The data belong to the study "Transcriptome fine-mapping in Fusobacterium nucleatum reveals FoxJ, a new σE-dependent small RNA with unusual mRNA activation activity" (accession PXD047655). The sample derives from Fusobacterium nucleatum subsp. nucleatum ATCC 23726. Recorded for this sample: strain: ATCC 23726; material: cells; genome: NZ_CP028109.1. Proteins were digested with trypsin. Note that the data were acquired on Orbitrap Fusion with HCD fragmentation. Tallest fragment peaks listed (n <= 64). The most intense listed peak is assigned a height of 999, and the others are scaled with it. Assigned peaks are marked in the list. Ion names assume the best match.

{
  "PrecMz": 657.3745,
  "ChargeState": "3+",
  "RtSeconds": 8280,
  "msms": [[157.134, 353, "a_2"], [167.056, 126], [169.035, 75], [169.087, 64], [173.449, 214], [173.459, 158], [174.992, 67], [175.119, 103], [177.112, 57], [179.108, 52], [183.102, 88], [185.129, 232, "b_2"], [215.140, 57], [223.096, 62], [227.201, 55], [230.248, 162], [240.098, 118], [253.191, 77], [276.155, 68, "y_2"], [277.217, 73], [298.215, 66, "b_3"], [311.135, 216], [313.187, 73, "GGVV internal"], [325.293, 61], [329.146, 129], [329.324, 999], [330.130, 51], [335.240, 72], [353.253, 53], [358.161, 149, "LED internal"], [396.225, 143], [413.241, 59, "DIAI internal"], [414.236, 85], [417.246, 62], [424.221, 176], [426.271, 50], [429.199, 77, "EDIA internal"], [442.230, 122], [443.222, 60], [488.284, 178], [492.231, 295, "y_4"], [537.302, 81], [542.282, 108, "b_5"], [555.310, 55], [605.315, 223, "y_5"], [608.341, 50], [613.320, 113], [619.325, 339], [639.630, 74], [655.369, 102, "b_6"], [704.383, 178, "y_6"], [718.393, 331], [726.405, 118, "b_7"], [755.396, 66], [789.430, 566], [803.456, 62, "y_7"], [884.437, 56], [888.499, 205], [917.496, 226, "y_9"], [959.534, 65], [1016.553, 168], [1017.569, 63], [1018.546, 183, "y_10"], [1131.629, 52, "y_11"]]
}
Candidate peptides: {"AILEDIAILTGGVVISEEK": "99%"}
Formula: C88H152N20O30
Matched intensity: 29%
Bonds covered: 13 of 18
From protein: Chaperonin GroEL (groL, D5RAT3)
Taxon: Fusobacterium nucleatum
Probable second peptide in the scan: EQAIIAEEAGAVAVMALER, charge 3, m/z 657.68; its peaks: y_1 (175.119) | b_3 (329.146) | y_3 (417.246) | b_4 (442.230) | y_4 (488.284) | y_5 (619.325) | y_6 (718.393) | b_7 (755.396) | y_7 (789.430) | b_8 (884.437) | y_8 (888.499) | y_9 (959.534) | y_10 (1016.553)